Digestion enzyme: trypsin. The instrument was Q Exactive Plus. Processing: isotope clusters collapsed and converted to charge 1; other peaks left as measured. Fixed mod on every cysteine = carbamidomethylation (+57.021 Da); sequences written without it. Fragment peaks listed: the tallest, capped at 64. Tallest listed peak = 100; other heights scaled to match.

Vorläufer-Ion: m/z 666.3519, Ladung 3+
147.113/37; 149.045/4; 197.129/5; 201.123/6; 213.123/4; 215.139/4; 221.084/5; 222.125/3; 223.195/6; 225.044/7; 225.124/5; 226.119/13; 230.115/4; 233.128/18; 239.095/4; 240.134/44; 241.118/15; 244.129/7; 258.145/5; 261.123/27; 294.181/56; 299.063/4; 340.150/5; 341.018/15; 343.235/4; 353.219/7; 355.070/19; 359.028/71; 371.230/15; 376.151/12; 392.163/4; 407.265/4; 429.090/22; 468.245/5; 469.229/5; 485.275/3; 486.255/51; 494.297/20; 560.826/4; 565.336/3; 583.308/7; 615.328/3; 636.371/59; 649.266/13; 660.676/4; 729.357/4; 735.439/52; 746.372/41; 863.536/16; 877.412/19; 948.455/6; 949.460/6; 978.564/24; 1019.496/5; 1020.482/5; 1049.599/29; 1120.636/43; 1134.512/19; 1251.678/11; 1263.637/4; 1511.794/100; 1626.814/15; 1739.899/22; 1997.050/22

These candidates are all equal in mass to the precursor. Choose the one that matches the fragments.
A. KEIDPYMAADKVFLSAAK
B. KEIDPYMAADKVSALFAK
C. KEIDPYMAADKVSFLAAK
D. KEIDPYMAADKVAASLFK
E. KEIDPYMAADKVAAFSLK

KEIDPYMAADKVAASLFK, choice D.

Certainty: 99%
Peaks accounted for:
- y1+, 147.113
- internal SL, 201.123
- internal AAS, 230.115
- internal PY-CO, 233.128
- b2-H2O+, 240.134
- b2-NH3+, 241.118
- internal DK, 244.129
- b2+, 258.145
- internal PY, 261.123
- y2+, 294.181
- a3+, 343.235
- b3-H2O+, 353.219
- b3+, 371.230
- internal DPY, 376.151
- internal PYM, 392.163
- y3+, 407.265
- b4-H2O+, 468.245
- b4-NH3+, 469.229
- b4+, 486.255
- y4+, 494.297
- y11++, 560.826
- y5+, 565.336
- b5+, 583.308
- y6+, 636.371
- internal PYMAAD, 649.266
- parent-NH3+++, 660.676
- y7+, 735.439
- b6+, 746.372
- y8+, 863.536
- b7+, 877.412
- b8+, 948.455
- b8+ 13C, 949.460
- y9+, 978.564
- b9+, 1019.496
- y10+, 1049.599
- y11+, 1120.636
- b10+, 1134.512
- y12+, 1251.678
- y14+, 1511.794
- y15+, 1626.814
- y16+, 1739.899
- parent+, 1997.050